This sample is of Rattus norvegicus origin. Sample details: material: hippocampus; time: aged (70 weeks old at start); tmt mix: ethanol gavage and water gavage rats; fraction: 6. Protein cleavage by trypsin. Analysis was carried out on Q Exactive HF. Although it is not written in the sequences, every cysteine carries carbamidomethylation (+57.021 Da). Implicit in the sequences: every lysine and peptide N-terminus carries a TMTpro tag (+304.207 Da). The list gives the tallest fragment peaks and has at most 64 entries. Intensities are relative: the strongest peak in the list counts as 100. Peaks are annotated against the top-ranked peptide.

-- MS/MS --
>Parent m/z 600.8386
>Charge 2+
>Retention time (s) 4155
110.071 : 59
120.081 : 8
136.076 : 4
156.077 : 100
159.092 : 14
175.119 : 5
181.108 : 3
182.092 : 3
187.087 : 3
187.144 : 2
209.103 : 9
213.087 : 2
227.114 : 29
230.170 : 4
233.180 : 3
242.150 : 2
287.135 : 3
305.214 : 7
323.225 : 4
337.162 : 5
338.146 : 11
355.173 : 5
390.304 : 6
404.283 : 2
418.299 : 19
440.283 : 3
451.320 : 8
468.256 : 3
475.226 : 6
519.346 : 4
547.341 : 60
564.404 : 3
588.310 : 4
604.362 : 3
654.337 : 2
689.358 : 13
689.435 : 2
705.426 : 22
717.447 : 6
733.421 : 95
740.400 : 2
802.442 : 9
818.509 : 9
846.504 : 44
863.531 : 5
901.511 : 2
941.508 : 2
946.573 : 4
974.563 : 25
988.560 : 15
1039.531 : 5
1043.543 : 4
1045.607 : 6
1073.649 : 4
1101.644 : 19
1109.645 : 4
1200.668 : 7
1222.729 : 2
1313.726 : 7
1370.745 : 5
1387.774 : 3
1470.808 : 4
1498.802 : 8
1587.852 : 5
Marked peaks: 156.08 y1, 227.11 y2, 355.17 y3, 468.26 y4, 654.34 y5, 418.30 b1, 547.34 b2, 733.42 b3, 846.50 b4, 974.56 b5, 1045.61 b6, 209.10 y2-H2O, 337.16 y3-H2O, 338.15 y3-NH3, 390.30 a1, 519.35 a2, 705.43 a3, 818.51 a4, 946.57 a5, 1200.67 precursor, 242.15 IQ internal, 110.07 imm. H, 159.09 imm. W, 305.21 tag ion
Peptide candidates:
1. LEWIQAH - 99%
PTMs: only the fixed ones | Chemical formula: C50[13C]7H86N12[15N]2O14 | Calculated mass: 1199.6623 Da | Cleavages seen: 6 of 6 | Observed mass: 1199.663 Da | Specificity: one end was not made by the enzyme